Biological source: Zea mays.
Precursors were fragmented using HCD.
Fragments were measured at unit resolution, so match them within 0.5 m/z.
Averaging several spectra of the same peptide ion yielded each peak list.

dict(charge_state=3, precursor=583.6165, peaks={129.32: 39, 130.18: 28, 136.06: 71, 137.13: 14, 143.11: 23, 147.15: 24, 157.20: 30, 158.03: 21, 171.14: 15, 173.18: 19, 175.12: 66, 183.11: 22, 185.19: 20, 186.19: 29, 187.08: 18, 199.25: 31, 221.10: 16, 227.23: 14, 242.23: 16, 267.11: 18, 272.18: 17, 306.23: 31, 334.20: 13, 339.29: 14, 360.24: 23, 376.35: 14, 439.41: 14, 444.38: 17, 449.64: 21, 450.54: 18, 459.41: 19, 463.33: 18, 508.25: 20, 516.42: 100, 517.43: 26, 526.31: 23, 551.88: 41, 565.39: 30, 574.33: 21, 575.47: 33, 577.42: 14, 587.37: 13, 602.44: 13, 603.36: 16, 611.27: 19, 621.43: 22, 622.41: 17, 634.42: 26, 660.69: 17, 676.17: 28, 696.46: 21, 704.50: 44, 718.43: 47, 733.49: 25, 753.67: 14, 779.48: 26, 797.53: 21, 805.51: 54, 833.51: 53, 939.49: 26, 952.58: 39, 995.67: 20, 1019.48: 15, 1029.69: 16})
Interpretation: HETASIGTFSW(ox)GVANR (confidence 99%)
Calculated mass: 1747.8278 Da
Bonds covered: 11 of 15
From protein: Glutamine synthetase, chloroplastic (GLN2, P25462)
Protein's organism: Zea mays
Residues the ladder does not order: H1-E2, T3-A4, I6-G7, A14-N15
Assignments: 157.20 y1-H2O | 175.12 y1 | 267.11 b2 | 272.18 y2-NH3 | 360.24 y3 | 439.41 b4 | 459.41 y4 | 508.25 b5-H2O | 516.42 y5 | 517.43 y5+i | 526.31 b5 | 696.46 b7 | 718.43 y6 | 797.53 b8 or y15-H2O²⁺ | 805.51 y7 | 952.58 y8